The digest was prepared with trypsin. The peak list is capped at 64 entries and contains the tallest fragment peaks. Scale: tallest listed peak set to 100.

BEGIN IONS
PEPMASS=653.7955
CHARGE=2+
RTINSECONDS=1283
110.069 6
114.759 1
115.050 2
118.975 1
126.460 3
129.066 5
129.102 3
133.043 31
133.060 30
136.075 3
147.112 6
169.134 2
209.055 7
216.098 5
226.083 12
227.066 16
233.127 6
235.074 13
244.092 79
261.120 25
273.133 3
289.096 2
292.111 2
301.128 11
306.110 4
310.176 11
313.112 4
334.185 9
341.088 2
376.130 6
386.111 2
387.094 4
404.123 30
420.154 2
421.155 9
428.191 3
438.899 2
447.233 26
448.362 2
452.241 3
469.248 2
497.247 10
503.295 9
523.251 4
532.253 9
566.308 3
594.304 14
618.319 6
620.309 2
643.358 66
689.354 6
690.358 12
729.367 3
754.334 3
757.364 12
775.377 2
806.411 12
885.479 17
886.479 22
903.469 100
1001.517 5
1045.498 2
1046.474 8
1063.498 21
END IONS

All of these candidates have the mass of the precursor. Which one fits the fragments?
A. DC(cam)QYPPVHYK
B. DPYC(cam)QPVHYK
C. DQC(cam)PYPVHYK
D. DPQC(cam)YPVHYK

(C)
How many b and y ions match? 7 for A, 4 for B, 11 for C and 5 for D.

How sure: secure
Marked peaks:
110.069: imm. H
129.102: y1-H2O+
133.043: imm. C(cam)
136.075: imm. Y
147.112: y1+
216.098: a2+
226.083: b2-H2O+
227.066: b2-NH3+
244.092: b2+
273.133: internal HY-CO
289.096: internal QC(cam)
301.128: internal HY
310.176: y2+
334.185: internal PVH
376.130: a3+
386.111: b3-H2O+
387.094: b3-NH3+
404.123: b3+
421.155: internal C(cam)PY
447.233: y3+
452.241: y7++
497.247: internal YPVH
532.253: y8++
594.304: internal PYPVH
643.358: y5+
757.364: internal PYPVHY
806.411: y6+
903.469: y7+
1046.474: y8-NH3+
1063.498: y8+